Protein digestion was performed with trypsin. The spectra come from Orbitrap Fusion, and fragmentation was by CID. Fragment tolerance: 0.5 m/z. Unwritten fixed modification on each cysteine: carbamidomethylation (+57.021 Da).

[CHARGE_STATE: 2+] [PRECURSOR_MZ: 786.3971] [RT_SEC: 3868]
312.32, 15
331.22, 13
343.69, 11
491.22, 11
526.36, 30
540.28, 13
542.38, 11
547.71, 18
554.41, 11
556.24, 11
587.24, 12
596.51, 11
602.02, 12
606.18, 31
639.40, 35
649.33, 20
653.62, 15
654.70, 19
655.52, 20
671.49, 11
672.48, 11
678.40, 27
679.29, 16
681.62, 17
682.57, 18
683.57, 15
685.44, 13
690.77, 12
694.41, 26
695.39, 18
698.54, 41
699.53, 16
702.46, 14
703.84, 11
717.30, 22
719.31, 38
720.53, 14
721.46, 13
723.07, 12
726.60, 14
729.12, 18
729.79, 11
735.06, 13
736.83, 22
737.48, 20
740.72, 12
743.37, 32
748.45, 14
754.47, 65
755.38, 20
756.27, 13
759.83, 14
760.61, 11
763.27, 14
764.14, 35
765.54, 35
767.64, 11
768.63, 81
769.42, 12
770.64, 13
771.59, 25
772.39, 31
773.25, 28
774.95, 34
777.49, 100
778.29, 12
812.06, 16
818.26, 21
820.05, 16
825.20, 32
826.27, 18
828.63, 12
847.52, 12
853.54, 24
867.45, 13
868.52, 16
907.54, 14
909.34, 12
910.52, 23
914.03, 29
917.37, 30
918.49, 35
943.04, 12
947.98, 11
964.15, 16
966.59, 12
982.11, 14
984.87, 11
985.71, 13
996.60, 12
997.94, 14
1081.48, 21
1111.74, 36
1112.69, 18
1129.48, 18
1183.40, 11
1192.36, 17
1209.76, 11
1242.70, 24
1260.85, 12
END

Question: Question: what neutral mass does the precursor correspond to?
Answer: Result 1570.780 Da; calc: (m/z − 1.00728) × 2.

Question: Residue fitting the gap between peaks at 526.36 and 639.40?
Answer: Measured gap 113.04 versus residue mass 113.08: a match to leucine or isoleucine (L/I).

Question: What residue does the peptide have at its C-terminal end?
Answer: Lysine, i.e. K.

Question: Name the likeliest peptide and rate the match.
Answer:
1. ESLMDEIDIHELK: 0.99

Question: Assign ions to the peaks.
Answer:
y_4: 526.36
y_5: 639.40
y_6-NH3: 737.48
y_6: 754.47
y_6 iso1: 755.38
parent-H2O++: 777.49
y_8: 996.60
y_9: 1111.74
y_9 iso1: 1112.69
y_10: 1242.70

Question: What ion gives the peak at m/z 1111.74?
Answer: m/z: 1111.74 | Ion: y_9 | Description: the last 9 residues (DEIDIHELK), charge 1+

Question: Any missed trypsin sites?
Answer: Zero.